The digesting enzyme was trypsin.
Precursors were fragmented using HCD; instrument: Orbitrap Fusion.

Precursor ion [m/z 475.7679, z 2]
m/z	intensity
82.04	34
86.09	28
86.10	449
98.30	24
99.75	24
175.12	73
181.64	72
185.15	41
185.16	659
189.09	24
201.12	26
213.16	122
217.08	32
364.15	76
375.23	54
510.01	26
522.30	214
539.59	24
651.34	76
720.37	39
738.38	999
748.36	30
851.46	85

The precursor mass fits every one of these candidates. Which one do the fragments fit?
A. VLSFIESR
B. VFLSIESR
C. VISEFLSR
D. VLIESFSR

C. Per candidate, the matched b and y ions number 5 for A, 2 for B, 7 for C and 4 for D.

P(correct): 99%
Annotation:
86.10: imm L/I
175.12: y1
185.16: a2
189.09: int. SE-CO
201.12: int. IS
213.16: b2
217.08: int. SE
364.15: int. SEF
375.23: y3
522.30: y4
651.34: y5
720.37: y6-H2O
738.38: y6
851.46: y7